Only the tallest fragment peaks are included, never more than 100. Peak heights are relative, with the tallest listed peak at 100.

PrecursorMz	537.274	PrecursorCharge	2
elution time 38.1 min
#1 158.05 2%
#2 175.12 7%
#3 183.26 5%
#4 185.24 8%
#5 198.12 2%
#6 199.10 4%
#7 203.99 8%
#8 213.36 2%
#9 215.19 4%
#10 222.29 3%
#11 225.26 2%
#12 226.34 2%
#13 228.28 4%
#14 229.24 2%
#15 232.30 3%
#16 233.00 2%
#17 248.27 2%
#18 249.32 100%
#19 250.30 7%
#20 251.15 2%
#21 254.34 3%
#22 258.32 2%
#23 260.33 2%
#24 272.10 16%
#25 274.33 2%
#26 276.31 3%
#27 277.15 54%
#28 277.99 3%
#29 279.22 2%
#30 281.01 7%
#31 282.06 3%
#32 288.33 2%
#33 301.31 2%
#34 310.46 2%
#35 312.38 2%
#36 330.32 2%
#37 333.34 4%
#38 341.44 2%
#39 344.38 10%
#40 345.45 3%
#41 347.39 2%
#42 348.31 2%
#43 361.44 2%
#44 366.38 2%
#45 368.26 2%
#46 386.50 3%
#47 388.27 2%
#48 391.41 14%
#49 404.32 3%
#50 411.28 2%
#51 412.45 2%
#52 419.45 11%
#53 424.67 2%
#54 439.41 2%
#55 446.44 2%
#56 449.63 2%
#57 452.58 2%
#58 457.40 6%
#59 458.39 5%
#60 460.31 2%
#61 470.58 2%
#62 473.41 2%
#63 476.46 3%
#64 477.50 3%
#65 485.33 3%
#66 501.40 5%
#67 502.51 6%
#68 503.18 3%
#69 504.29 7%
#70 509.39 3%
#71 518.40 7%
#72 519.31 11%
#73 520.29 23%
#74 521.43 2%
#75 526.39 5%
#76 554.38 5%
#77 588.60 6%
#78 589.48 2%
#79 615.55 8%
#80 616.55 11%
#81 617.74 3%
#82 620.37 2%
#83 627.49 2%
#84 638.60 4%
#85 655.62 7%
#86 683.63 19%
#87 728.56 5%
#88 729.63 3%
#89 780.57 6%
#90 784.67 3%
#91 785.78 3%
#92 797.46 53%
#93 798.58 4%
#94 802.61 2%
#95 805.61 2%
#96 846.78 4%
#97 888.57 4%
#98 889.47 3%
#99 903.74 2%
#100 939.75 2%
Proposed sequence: YINYTFPR (confidence 99%)
Mods: none
Chemical formula: C52H72N12O13
Calculated mass: 1072.5342 Da
Explained intensity: 50%
Residues whose order the peaks leave open: Y1-I2
Matched peaks:
a2: 249.32
b2: 277.15
y6: 797.46
y4: 520.29
y5: 683.63
y2: 272.10
b3: 391.41
y3: 419.45
y1: 175.12
b4: 554.38
y6 iso1: 798.58
y4 iso1: 521.43

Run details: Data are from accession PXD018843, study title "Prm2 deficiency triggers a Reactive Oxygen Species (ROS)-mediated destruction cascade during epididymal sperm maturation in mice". The sample was prepared from Mus musculus. Digestion: trypsin. Spectra from LTQ Orbitrap Elite, fragmentation method CID. Fragments were measured at unit resolution, so match them within 0.5 m/z.